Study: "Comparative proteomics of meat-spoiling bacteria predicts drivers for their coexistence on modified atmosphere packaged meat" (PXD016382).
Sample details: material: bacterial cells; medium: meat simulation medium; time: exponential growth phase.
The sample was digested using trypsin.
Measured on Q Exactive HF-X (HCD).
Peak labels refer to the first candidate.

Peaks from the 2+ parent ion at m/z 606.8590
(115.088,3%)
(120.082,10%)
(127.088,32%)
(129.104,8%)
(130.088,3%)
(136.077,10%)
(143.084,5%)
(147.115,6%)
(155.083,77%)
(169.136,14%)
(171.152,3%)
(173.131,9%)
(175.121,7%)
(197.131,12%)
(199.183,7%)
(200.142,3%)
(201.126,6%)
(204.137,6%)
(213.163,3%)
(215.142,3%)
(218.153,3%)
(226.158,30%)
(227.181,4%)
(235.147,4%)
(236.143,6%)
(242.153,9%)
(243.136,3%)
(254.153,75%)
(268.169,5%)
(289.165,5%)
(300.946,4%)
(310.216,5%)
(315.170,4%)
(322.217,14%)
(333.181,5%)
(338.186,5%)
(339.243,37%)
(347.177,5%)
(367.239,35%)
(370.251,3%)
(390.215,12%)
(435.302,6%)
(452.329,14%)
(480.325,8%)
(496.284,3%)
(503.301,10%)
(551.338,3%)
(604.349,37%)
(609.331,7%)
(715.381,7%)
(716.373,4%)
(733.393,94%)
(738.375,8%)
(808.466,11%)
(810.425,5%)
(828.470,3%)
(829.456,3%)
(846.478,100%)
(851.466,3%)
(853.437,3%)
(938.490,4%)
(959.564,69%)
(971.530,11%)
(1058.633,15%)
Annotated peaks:
y1 +R	175.121
y2 +N	289.165
y3 +T	390.215
y4 +L	503.301
y5 +T	604.349
y6 +E	733.393
y7 +I	846.478
y8 +L	959.564
y9 +V	1058.633
b2 +GP	155.083
b3 +V	254.153
b4 +L	367.239
b5 +I	480.325
y6-H2O	715.381
y6-NH3	716.373
y7-H2O	828.470
y7-NH3	829.456
b3-H2O	236.143
a2	127.088
a3	226.158
a4	339.243
a5	452.329
int. PV-CO	169.136
int. PV	197.131
int. VL	213.163
int. TL	215.142
int. IE	243.136
int. PVL	310.216
Assignment: GPVLIETLTNR
ID confidence: 0.99
Modifications: none; Formula: C53H93N15O17; Theoretical neutral mass: 1211.6874 Da; Explained intensity: 77%; Bond coverage: 9 of 10; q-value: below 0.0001; Residues whose order the peaks leave open: G1-P2
Probable second peptide in the scan: LSHISTGGGASLEYLEGK [z=3] - y1 147.115, b2 201.126, y2 204.137, y3 333.181, b3 338.186, y5 609.331, y6 738.375, b9 810.425, y7 851.466, y8 938.490